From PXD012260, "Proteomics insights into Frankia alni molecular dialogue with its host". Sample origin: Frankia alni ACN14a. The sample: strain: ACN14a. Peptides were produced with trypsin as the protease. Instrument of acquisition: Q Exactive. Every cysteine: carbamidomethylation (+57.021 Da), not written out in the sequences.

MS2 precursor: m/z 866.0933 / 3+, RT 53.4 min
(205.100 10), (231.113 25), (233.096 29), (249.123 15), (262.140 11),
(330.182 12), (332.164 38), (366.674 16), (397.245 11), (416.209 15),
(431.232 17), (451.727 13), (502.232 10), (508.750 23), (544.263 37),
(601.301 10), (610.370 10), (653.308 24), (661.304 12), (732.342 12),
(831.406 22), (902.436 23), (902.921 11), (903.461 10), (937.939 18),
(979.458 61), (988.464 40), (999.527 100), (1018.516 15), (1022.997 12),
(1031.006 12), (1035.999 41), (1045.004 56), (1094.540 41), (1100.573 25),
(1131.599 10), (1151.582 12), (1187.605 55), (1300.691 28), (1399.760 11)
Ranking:
1. HDTVHAAVANAFGFGGHNATLVFTAA (very likely, 90%)
Modified residues: none
Elemental formula: C117H170N34O34
Error: -1.5 ppm
Cleavages seen: 11 of 25
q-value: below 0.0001
Protein: 3-oxoacyl-[acyl-carrier-protein] synthase 1 (Beta-ketoacyl-ACP synthase 1) (KAS 1) (fabF, Q0RJL7)
Species: Frankia alni
Precursor neutral mass: 2595.258 Da
Stretches of unproven order: H1-A6, F12-A19, T24-A26
Fragment matches:
(205.100 10) unknown, (231.113 25) FT-H2O internal, (233.096 29) unknown, (249.123 15) FT internal, (262.140 11) y3,
(330.182 12) unknown, (332.164 38) unknown, (366.674 16) b7²⁺, (397.245 11) unknown, (416.209 15) b8²⁺,
(431.232 17) unknown, (451.727 13) b9²⁺, (502.232 10) unknown, (508.750 23) b10²⁺, (544.263 37) b11²⁺,
(601.301 10) unknown, (610.370 10) unknown, (653.308 24) unknown, (661.304 12) b6, (732.342 12) b7,
(831.406 22) b8, (902.436 23) unknown, (902.921 11) unknown, (903.461 10) unknown, (937.939 18) b19²⁺,
(979.458 61) b20-H2O²⁺, (988.464 40) b20²⁺, (999.527 100) unknown, (1018.516 15) unknown, (1022.997 12) unknown,
(1031.006 12) unknown, (1035.999 41) b21-H2O²⁺, (1045.004 56) b21²⁺, (1094.540 41) b22²⁺, (1100.573 25) unknown,
(1131.599 10) unknown, (1151.582 12) unknown, (1187.605 55) unknown, (1300.691 28) unknown, (1399.760 11) unknown